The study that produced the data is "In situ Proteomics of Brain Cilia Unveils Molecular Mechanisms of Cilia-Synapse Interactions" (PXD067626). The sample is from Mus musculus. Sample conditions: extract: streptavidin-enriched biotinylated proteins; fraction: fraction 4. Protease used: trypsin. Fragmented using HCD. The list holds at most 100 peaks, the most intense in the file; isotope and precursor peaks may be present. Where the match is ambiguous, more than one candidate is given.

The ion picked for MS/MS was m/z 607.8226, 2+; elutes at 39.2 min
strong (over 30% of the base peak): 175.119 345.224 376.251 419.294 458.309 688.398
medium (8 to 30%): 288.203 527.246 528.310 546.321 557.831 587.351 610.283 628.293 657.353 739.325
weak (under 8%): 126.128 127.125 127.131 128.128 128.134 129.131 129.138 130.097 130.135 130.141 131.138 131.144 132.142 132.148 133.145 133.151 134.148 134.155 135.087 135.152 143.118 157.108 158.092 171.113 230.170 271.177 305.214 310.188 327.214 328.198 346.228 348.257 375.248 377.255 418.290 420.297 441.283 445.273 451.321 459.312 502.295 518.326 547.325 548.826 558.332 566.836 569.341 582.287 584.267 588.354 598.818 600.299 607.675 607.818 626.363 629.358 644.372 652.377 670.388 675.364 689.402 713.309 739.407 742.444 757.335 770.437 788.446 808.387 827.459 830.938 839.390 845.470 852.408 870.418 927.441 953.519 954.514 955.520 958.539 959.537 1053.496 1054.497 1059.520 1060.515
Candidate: [TMTpro]-AC[Trioxidation]TELGIR
P(correct): 90%
Runners-up: none
Modified residues: a TMTpro tag on the N-terminus and trioxidation on C2
Mass error: +0.8 ppm
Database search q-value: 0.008
Measured neutral mass: 1213.631 Da
Peak labels: 126.128: reporter ion, 127.125: reporter ion, 127.131: reporter ion, 128.128: reporter ion, 128.134: reporter ion, 129.131: reporter ion, 129.138: reporter ion, 130.135: reporter ion, 130.141: reporter ion, 131.138: reporter ion, 131.144: reporter ion, 132.142: reporter ion, 132.148: reporter ion, 133.145: reporter ion, 133.151: reporter ion, 134.148: reporter ion, 134.155: reporter ion, 135.152: reporter ion, 143.118: int(LG-CO), 157.108: y1-H2O+, 158.092: y1-NH3+, 171.113: int(LG), 175.119: y1+, 271.177: y2-NH3+, 288.203: y2+, 305.214: whole tag, 327.214: y3-H2O+, 328.198: y3-NH3+, 345.224: y3+, 346.228: y3+ 13C, 348.257: a1+, 376.251: b1+, 377.255: b1+ 13C, 441.283: y4-NH3+, 458.309: y4+, 459.312: y4+ 13C, 527.246: b2+, 569.341: y5-H2O+, 587.351: y5+, 588.354: y5+ 13C, 598.818: precursor-H2O++, 600.299: a3+, 607.818: precursor++, 610.283: b3-H2O+, 628.293: b3+, 670.388: y6-H2O+, 688.398: y6+, 689.402: y6+ 13C, 739.325: b4-H2O+, 757.335: b4+, 839.390: y7+, 852.408: b5-H2O+, 870.418: b5+, 927.441: b6+